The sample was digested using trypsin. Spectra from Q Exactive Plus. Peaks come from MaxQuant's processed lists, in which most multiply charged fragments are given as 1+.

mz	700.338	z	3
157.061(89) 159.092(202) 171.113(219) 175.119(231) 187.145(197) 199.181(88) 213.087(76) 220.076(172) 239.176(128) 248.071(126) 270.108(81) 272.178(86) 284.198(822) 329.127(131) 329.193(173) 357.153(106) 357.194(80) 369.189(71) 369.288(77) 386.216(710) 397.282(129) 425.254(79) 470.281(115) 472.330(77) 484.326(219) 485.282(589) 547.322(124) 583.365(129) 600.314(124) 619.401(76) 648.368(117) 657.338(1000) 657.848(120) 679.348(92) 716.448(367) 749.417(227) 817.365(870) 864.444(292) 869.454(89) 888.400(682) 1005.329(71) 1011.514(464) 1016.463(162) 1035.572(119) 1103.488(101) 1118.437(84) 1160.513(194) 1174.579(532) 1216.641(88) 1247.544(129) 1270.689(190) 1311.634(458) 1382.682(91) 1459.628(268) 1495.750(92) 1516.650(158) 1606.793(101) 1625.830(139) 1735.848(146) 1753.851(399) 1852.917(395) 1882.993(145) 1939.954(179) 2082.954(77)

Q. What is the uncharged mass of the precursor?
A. Multiplying (m/z − 1.00728) by 3 gives a neutral mass of 2097.992 Da.

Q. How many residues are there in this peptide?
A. Length: 21 residues.

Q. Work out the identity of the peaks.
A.
- 159.092: immonium W
- 171.113: b2
- 175.119: y1
- 213.087: internal-PD
- 270.108: internal-GPD
- 284.198: b3
- 329.193: y3
- 357.194: internal-IWG
- 369.189: y4-17
- 369.288: a4
- 386.216: y4
- 397.282: b4
- 470.281: internal-LIWG
- 485.282: y5
- 583.365: b5
- 600.314: y6
- 657.338: y7
- 817.365: y8
- 888.400: y9
- 1016.463: y10
- 1103.488: y11
- 1160.513: y12
- 1247.544: y13
- 1459.628: y15
- 1516.650: y16

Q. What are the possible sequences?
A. GLLIWGPDSGSQAC[Carbamidomethyl]GDVGPGR [99%]

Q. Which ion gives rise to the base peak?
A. The m/z 657.338 peak is y7, meaning the last 7 residues (GDVGPGR), charge 1+.